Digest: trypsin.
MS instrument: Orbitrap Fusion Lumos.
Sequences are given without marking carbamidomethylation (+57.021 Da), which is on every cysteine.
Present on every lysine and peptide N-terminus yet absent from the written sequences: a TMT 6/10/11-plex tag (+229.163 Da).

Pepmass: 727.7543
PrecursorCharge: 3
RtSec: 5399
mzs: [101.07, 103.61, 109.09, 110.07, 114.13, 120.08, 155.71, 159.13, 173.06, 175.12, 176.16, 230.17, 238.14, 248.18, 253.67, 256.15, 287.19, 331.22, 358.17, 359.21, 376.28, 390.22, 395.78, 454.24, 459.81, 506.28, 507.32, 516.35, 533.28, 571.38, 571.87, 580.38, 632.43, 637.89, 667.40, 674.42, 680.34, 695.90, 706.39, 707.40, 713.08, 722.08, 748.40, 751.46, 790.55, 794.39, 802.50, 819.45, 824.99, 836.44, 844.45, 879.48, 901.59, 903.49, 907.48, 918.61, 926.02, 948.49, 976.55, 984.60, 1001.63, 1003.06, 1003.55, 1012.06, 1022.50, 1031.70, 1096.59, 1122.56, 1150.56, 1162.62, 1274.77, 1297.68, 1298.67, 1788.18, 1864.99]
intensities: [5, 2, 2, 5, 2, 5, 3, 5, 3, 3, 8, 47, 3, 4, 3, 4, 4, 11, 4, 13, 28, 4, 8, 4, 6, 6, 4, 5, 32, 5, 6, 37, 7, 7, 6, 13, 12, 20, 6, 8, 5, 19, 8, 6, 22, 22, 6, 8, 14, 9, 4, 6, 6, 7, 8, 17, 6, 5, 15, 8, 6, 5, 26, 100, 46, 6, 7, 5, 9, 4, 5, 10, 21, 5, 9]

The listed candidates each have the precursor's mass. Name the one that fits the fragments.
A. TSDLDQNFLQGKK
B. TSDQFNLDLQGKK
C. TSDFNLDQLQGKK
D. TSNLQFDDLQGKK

Select C (TSDFNLDQLQGKK). b and y ions that find a matching peak: 13 for A, 13 for B, 21 for C and 11 for D.

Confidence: very strong, 99%
Peak identities:
  230.17 intact tag
  1022.50 b7
  580.38 y6²⁺
  533.28 b3
  376.28 y1
  794.39 b5
  790.55 y3
  722.08 prec-NH3³⁺
  918.61 y4
  824.99 y10²⁺
  680.34 b4
  331.22 b1
  1150.56 b8
  395.78 y3²⁺
  907.48 b6
  903.49 b12²⁺
  637.89 y7²⁺
  571.87 y6-NH3²⁺
  459.81 y4²⁺
  1031.70 y5
  926.02 y12²⁺
  901.59 y4-NH3
  879.48 a6
  751.46 y9²⁺
  120.08 imm(F)
  1122.56 a8
  516.35 y5²⁺
  101.07 imm(Q)
  1274.77 y7